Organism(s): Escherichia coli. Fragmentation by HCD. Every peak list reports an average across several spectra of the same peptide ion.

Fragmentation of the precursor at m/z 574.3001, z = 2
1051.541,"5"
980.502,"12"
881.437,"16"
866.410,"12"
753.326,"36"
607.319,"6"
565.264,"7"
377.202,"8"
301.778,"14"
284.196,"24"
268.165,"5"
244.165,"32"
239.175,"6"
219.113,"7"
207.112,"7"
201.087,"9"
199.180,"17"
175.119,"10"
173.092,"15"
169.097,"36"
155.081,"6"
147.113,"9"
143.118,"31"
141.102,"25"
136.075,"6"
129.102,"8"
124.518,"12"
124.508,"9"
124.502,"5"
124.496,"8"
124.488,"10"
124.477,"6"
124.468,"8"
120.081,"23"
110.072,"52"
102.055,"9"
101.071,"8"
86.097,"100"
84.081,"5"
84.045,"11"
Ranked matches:
1. PAVGFAMGLER (90%)
Elemental formula: C51H82N14O14S; From protein: Histidine--tRNA ligase (hisS, P60906); Residues: 301-311; Organism: Escherichia coli; Residues the ladder does not order: P1-A2, G4-E10
Matched peaks:
86.097: L/I immonium
169.097: b2
141.102: a2
120.081: F immonium
84.045: E-H2O immonium
175.119: y1
102.055: E immonium
268.165: b3